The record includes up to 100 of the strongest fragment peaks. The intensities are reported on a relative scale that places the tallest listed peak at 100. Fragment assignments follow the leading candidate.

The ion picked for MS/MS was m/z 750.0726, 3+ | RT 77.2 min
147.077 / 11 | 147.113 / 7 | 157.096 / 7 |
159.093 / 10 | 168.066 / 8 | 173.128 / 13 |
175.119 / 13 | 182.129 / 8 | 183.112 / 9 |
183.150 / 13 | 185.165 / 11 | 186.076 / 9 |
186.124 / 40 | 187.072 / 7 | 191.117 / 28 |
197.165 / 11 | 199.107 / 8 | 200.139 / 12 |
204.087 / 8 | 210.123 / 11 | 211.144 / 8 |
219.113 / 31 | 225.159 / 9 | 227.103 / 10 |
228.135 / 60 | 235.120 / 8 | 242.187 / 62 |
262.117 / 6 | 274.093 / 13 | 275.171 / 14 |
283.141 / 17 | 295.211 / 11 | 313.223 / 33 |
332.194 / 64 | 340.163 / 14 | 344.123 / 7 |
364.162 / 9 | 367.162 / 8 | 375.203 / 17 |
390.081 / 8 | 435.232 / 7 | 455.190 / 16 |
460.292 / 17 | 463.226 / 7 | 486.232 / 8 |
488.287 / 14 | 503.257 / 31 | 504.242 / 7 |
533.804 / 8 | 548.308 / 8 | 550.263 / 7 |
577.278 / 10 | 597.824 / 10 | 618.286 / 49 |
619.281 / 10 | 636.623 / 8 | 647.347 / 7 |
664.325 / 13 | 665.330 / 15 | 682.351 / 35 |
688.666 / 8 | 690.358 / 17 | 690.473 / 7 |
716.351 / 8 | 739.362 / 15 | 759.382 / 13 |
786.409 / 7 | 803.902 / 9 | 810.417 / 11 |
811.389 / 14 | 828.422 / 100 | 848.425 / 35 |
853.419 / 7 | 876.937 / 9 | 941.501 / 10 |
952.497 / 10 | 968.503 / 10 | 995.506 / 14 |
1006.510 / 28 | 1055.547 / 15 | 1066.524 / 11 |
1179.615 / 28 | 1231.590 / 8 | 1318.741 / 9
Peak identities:
828.422 → y8
332.194 → y3
242.187 → b2
618.286 → y6
313.223 → b3
503.257 → y5
460.292 → b4
690.358 → int. PEHVNL
1055.547 → y10
811.389 → y8-NH3
275.171 → y2
995.506 → y19-NH3++
759.382 → y14++
295.211 → b3-H2O
147.077 → y1
941.501 → y9
968.503 → y18++
364.162 → int. PEH
225.159 → b2-NH3
486.232 → y5-NH3
344.123 → int. N[Deamidated]GNG
Top hit: LKAFLASPEHVNLPIN[Deamidated]GNGKQ
Confidence: 60%
Next best: LKAFLASPEHVNLPINGN[Deamidated]GKQ [35%]
The peaks do not settle the modification site.
Source protein: Glutathione S-transferase (LOC100053249, F6VSN2) | Neutral mass: 2247.196 Da

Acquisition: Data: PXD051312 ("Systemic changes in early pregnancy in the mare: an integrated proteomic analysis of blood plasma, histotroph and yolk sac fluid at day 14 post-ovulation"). The sample was prepared from Equus caballus. The proteins had been digested by trypsin. Fragmented using HCD.